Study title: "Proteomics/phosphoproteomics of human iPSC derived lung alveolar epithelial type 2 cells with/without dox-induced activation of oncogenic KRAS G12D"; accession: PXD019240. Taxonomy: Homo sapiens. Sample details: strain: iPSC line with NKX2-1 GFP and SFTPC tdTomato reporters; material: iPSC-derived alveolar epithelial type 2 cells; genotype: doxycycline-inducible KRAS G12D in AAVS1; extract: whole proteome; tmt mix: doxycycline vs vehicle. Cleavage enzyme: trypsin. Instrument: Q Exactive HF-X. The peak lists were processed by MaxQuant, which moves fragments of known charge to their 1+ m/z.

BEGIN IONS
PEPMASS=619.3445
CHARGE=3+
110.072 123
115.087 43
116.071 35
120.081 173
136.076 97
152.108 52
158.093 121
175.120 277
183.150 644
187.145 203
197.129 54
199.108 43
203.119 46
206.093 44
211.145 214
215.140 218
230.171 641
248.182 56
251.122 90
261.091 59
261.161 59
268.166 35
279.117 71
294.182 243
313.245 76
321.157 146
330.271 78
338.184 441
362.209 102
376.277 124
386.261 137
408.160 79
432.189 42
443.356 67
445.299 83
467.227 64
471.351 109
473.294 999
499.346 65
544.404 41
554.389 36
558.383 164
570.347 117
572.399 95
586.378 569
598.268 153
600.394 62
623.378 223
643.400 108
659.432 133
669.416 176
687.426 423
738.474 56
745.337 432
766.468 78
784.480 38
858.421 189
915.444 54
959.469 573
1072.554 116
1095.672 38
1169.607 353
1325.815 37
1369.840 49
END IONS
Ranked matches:
* DK[+229.1629]LTPITIFMEYR (high, 99%)
Modifications: a TMT 6/10/11-plex tag on K2
Chemical formula: C83[13C]4H139N18[15N]O23S
Monoisotopic mass: 1855.0116 Da
Error: +0.0 ppm
Matched intensity: 81%
Backbone bonds with an ion: 11 of 12
Organism: Homo sapiens
Neutral mass: 1855.012 Da
Order taken from the database: D1-K2
Interpreted peaks: {"120.081": "immonium F", "136.076": "immonium Y", "158.093": "y1-NH3+", "175.120": "y1+", "183.150": "int(PI-CO)", "187.145": "int(LT-CO)", "197.129": "int(LT-H2O)", "199.108": "int(TP)", "211.145": "int(PI)", "215.140": "int(LT)", "230.171": "intact tag", "251.122": "int(FM-CO)", "261.091": "int(ME)", "261.161": "int(IF)", "279.117": "int(FM)", "321.157": "y2-NH3+", "338.184": "y2+", "362.209": "int(TIF)", "408.160": "int(FME)", "443.356": "int(K[+229.1629]L-CO)", "445.299": "a2+", "467.227": "y3+", "471.351": "int(K[+229.1629]L)", "473.294": "b2+", "554.389": "int(K[+229.1629]LT-H2O)", "558.383": "a3+", "572.399": "int(K[+229.1629]LT)", "586.378": "b3+", "598.268": "y4+", "659.432": "a4+", "669.416": "b4-H2O+", "687.426": "b4+", "745.337": "y5+", "766.468": "b5-H2O+", "784.480": "b5+", "858.421": "y6+", "959.469": "y7+", "1072.554": "y8+", "1169.607": "y9+"}